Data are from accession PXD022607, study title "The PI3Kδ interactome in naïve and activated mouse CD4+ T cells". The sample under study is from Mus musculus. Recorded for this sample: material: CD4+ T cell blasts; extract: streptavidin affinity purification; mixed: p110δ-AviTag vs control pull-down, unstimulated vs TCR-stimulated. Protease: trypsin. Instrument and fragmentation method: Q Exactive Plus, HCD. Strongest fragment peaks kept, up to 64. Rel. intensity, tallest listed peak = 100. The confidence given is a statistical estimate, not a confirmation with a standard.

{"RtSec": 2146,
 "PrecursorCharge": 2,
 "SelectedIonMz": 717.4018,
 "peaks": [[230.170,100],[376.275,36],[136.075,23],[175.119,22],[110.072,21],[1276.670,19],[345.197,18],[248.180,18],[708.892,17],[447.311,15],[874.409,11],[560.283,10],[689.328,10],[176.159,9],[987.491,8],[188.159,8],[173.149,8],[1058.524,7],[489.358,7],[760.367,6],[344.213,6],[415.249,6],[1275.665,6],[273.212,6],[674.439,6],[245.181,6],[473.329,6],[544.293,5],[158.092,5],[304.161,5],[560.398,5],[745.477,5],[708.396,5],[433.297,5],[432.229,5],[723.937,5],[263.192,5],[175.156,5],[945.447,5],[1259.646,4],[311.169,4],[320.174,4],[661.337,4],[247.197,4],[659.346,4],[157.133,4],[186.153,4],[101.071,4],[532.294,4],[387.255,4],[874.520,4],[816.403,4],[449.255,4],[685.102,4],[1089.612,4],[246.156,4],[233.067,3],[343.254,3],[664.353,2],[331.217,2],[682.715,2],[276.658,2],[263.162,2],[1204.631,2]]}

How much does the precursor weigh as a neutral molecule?
With 1.00728 as the proton mass, (m/z − 1.00728) × 2 = 1432.789 Da.

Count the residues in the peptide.
9 residues long.

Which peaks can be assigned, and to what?
m/z 230.17: whole tag
m/z 376.28: y1
m/z 345.20: b1
m/z 708.89: precursor-NH3++
m/z 447.31: y2
m/z 874.41: b6
m/z 560.28: b3
m/z 689.33: b4
m/z 987.49: b7
m/z 1058.52: b8
m/z 760.37: b5
m/z 674.44: y4
m/z 560.40: y3
m/z 745.48: y5
m/z 708.40: precursor-H2O++
m/z 432.23: b2
m/z 661.34: a4
m/z 101.07: immonium Q
m/z 532.29: a3
m/z 874.52: y6
m/z 1089.61: y8

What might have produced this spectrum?
[+229.1629]-DSQEANLAK[+229.1629]
Estimated confidence: high
Could also be: none found